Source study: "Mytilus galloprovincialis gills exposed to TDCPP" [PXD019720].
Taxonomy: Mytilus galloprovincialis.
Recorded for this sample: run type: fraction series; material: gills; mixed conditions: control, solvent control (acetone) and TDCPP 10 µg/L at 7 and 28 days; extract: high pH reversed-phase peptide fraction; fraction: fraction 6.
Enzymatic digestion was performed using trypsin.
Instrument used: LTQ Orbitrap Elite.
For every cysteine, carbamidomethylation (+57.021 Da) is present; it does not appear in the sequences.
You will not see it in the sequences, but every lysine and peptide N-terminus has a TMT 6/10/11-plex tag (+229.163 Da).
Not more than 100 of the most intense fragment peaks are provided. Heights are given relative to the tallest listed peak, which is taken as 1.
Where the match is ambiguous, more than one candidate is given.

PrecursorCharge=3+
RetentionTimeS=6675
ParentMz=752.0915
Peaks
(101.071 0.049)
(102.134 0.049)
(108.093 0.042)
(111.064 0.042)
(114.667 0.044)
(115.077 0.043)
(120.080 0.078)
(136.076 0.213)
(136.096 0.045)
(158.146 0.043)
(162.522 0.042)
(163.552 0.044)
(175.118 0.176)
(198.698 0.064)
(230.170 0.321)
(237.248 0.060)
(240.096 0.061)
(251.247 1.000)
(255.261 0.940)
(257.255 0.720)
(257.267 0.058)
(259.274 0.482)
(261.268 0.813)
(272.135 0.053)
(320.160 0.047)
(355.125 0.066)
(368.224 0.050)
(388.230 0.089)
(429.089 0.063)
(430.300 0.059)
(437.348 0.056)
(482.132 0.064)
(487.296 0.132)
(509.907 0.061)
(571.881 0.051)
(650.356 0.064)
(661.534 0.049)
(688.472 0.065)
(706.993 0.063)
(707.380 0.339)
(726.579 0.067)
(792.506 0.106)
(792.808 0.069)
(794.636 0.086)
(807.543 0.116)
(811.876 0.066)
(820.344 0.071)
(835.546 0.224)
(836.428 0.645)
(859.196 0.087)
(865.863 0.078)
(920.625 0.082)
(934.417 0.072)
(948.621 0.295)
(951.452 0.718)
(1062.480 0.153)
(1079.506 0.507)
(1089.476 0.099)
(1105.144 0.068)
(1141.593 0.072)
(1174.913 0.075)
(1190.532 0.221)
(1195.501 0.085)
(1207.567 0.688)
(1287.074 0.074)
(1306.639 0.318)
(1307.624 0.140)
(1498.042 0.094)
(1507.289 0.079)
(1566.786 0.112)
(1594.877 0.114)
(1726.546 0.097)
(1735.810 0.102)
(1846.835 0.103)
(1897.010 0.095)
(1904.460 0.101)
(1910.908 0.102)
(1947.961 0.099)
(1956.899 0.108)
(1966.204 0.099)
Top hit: KTFIVQQDEGYVVNR
Probability correct: 99%
Precursor error: +0.2 ppm; Protein match: Ciliogenesis-associated TTC17-interacting protein (MGAL_10B050850, A0A8B6ELN6); Position in protein: 137-151; Taxon: Mytilus galloprovincialis; Neutral mass: 2253.253 Da; Residues whose order the peaks leave open: K1-T2, V13-N14
Matched peaks: {"Q immonium": 101.071, "F immonium": 120.080, "Y immonium": 136.076, "y1": 175.118, "tag ion": 230.170, "y2-NH3": 272.135, "internal GYV": 320.160, "y3": 388.230, "y4": 487.296, "y5": 650.356, "b2": 688.472, "y6": 707.380, "a3": 807.543, "b3": 835.546, "y7": 836.428, "a4": 920.625, "y8-NH3": 934.417, "b4": 948.621, "y8": 951.452, "y9-NH3": 1062.480, "y9": 1079.506, "y10-NH3": 1190.532, "y10": 1207.567, "y11": 1306.639, "y13": 1566.786}